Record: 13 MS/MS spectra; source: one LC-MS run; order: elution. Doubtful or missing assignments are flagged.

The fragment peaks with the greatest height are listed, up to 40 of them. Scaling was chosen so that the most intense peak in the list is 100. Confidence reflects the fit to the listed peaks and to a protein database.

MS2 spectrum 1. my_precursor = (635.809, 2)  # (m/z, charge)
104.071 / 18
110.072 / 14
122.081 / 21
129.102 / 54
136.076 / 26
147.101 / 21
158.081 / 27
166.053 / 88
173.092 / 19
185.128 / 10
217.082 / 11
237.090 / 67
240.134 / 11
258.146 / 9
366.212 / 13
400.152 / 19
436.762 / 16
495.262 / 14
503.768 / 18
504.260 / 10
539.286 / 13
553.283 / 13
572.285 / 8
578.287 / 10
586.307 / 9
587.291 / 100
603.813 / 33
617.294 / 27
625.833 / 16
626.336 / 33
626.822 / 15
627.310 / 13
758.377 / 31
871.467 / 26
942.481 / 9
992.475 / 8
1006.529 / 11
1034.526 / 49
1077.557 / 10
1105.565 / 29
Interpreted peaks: Y immonium 136.076 | y1 166.053 | y2-CH4SO 173.092 | y2 237.090 | internal EK-H2O 240.134 | internal EK 258.146 | y3 400.152 | b10 2+ 553.283 | p-CH4SO 2+ 603.813 | b7 758.377 | b8 871.467 | a9 1006.529 | b9 1034.526 | b10 1105.565
Candidates, best first:
1. REKATGDIYAM[Oxidation] - 85%
Mods: oxidation on M11; Formula: C53H87N15O19S

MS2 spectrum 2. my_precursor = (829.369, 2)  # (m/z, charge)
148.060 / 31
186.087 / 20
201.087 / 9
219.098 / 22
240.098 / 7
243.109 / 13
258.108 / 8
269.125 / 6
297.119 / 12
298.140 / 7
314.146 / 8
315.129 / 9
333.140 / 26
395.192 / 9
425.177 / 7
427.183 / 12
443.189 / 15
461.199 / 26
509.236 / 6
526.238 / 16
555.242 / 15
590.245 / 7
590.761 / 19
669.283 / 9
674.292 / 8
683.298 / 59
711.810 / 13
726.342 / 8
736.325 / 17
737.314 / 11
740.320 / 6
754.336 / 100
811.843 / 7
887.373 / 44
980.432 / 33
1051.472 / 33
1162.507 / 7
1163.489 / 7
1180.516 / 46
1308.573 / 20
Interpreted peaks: no ion series assigned
Candidates, best first: no reliable match

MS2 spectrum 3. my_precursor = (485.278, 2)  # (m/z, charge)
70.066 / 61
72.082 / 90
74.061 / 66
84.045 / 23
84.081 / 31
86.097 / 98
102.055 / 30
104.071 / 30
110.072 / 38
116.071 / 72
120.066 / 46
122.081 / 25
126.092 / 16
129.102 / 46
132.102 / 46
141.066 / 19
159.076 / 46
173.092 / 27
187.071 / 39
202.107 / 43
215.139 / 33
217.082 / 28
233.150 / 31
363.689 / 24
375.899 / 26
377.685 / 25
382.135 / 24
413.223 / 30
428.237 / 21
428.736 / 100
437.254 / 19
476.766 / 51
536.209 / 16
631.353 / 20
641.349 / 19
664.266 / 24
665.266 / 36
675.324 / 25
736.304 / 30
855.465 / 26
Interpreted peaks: no ion series assigned
Candidates, best first: unknown

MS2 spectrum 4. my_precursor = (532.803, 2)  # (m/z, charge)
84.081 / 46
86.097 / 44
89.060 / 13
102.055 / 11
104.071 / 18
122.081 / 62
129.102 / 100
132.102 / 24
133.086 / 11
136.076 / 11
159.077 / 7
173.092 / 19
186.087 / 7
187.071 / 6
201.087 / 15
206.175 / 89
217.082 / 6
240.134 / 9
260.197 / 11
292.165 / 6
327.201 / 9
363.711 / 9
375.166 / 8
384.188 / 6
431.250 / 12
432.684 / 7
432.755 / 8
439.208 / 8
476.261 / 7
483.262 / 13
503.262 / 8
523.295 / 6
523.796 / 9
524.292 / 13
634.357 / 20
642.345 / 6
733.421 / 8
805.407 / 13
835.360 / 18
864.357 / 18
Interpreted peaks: K-NH3 immonium 84.081 | L/I immonium 86.097 | y1 132.102 | Y immonium 136.076 | y2 260.197 | p-H2O 2+ 523.796 | p-NH3 2+ 524.292 | b6 642.345 | b7 805.407
Candidates, best first:
1. KDITPSYKI - 35%
2. KEVFDVSKL - 25%

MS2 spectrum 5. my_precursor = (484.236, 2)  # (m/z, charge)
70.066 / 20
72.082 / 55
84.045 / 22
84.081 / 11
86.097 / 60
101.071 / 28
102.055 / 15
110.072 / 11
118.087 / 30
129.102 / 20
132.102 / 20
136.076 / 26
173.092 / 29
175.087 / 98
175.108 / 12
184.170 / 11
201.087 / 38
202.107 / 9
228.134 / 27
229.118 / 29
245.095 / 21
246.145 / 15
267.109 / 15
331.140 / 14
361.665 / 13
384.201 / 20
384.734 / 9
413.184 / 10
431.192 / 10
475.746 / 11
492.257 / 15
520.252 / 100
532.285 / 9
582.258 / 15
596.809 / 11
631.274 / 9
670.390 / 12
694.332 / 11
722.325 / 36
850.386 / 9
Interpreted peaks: no ion series assigned
Candidates, best first: no peptide assigned

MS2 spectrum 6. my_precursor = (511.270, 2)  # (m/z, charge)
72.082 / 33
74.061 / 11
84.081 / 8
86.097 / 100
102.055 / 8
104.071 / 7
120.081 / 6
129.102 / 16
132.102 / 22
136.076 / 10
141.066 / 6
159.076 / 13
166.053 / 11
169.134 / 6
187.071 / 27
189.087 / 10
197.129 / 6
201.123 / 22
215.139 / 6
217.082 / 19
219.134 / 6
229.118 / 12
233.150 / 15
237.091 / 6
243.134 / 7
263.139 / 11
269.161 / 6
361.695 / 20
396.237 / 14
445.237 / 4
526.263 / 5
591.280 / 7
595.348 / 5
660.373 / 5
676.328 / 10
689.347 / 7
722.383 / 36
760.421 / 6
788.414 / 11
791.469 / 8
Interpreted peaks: V immonium 72.082 | L/I immonium 86.097 | E immonium 102.055 | y1 132.102 | a2 159.076 | internal PV-CO 169.134 | b2 187.071 | internal PV 197.129 | internal EI-CO 215.139 | internal EI 243.134 | y2 269.161 | y6 2+ 361.695 | y4 526.263 | y6 722.383
Candidates, best first:
1. GEIPVQEHL - 90%
Mods: none; Formula: C45H72N12O15

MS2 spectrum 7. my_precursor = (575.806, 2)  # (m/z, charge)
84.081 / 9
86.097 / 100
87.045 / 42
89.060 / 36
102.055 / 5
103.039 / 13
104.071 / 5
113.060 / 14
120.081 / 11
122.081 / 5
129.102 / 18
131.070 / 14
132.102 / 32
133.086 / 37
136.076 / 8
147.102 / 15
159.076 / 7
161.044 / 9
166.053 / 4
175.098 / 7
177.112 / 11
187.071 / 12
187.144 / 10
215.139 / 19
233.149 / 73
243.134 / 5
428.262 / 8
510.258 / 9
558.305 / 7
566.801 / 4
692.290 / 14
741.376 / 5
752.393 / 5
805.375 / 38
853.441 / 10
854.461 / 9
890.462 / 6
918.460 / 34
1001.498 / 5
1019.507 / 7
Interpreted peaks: K-NH3 immonium 84.081 | L/I immonium 86.097 | E immonium 102.055 | y1 132.102 | y2-H2O 215.139 | y2 233.149 | b9 2+ 510.258 | p-H2O 2+ 566.801 | b6 692.290 | b7-CH4SO 741.376 | b7 805.375 | b8-CH4SO 854.461 | a8 890.462 | b8 918.460 | b9-H2O 1001.498 | b9 1019.507
Candidates, best first:
1. KEAM[Oxidation]TDIITL - 85%
Mods: oxidation on M4; Formula: C49H87N11O18S

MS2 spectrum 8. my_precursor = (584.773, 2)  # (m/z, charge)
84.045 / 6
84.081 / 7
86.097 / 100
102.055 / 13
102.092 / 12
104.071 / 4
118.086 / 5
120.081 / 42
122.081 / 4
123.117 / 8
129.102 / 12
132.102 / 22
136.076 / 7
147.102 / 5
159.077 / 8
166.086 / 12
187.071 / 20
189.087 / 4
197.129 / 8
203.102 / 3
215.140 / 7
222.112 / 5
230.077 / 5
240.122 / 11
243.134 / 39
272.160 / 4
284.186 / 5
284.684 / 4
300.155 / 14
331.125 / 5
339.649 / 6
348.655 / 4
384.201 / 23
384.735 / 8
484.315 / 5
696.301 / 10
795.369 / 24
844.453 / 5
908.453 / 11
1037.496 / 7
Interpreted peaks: no ion series assigned
Candidates, best first: no reliable match

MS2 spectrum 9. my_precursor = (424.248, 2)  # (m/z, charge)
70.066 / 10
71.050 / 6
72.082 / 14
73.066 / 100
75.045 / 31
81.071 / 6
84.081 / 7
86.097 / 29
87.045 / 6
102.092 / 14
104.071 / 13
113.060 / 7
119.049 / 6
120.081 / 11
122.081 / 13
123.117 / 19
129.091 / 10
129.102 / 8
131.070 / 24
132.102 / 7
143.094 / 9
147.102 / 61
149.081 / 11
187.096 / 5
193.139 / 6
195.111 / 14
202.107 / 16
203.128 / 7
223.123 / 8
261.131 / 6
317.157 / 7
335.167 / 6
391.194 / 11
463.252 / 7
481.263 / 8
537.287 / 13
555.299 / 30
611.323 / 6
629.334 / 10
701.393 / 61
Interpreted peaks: no ion series assigned
Candidates, best first: not identified

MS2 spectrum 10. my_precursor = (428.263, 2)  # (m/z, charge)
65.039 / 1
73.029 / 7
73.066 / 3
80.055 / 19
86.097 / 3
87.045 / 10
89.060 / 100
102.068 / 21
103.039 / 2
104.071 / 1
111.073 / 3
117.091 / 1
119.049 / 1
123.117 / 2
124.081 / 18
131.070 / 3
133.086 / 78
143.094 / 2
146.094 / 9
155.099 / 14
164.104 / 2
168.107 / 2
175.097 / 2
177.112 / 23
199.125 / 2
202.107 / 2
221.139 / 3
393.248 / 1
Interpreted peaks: no ion series assigned
Candidates, best first: unknown

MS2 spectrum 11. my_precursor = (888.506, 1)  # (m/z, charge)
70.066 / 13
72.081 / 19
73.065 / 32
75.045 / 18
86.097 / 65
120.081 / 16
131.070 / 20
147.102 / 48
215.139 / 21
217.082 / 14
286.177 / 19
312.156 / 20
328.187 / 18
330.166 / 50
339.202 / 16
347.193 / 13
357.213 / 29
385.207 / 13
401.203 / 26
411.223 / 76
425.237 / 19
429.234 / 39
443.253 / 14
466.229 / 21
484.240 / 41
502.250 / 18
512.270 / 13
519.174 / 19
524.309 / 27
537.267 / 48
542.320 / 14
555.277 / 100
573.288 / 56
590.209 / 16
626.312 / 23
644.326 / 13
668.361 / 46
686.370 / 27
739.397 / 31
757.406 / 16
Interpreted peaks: L/I immonium 86.097 | b2 217.082 | internal LAT 286.177 | b3 330.166 | internal LATA 357.213 | b4 401.203 | b5-H2O 484.240 | b5 502.250 | b6-H2O 555.277 | b6 573.288 | b7-H2O 668.361 | b7 686.370 | b8-H2O 739.397 | b8 757.406
Candidates, best first:
1. SELATALAL - 90%
Mods: none; Formula: C39H69N9O14

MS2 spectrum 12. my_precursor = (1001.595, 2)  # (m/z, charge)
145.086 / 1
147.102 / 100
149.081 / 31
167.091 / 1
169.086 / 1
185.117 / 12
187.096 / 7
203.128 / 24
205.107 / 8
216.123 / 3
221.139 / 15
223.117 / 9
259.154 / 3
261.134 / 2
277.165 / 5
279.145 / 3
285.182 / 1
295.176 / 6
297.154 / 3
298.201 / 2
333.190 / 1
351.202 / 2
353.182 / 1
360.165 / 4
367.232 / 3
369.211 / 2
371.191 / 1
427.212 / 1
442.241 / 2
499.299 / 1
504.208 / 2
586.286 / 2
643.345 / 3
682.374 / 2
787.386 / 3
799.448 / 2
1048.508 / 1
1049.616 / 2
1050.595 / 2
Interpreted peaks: no ion series assigned
Candidates, best first: unidentified

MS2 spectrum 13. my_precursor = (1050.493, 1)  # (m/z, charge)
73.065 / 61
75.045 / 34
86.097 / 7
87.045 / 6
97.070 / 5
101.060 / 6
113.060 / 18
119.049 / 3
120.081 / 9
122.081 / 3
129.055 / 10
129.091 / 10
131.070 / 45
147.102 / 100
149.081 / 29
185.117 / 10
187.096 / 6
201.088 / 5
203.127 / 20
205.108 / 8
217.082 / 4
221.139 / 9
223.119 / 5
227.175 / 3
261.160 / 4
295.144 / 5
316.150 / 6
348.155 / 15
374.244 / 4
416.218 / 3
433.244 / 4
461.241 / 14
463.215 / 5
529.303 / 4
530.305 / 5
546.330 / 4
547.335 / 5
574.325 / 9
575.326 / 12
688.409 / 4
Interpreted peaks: F immonium 120.081 | b2 217.082 | b3 316.150 | b4 463.215
Candidates, best first:
1. SEVFFFAGF - 65%

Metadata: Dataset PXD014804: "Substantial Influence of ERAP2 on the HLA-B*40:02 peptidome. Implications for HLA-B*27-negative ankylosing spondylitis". Origin (species): Homo sapiens. Conditions of this sample: strain: HMy2.C1R transfected with HLA-B*40:02; material: B lymphoblastoid cells; extract: HLA class I-bound peptides (W6/32 immunoaffinity, acid elution). Keep in mind that nobody digested this sample with a protease before measuring it. Recorded with HCD fragmentation (instrument: Q Exactive).